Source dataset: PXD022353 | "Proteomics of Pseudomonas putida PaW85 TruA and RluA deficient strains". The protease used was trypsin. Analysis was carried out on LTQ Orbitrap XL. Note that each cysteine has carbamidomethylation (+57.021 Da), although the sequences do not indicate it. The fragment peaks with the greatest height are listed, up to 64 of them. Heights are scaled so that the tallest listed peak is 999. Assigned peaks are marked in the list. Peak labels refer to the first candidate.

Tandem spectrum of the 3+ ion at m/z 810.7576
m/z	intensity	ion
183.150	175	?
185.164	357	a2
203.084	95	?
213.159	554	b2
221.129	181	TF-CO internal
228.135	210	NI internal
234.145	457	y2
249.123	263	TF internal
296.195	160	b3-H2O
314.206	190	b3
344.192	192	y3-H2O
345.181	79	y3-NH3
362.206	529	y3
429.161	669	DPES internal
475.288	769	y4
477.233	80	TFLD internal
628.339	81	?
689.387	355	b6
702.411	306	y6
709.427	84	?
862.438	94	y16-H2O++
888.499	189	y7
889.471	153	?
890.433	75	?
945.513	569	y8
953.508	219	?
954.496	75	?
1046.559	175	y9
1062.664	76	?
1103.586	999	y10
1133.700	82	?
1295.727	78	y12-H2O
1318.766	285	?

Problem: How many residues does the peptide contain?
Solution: Its length is 22 residues.

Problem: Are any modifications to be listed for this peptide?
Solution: None.

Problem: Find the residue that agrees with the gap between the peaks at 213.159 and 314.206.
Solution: The peaks are 101.047 apart, matching threonine (T) with residue mass 101.048.

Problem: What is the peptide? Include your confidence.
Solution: VLTFLDPESDPLGTGWNIIQSK (very strong)

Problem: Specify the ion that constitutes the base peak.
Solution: Ion: y10. m/z: 1103.586. Corresponds to the last 10 residues (GTGWNIIQSK), charge 1+.

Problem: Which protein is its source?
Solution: Peptidoglycan glycosyltransferase MrdB (mrdB, Q88DL9), residues 216 to 237.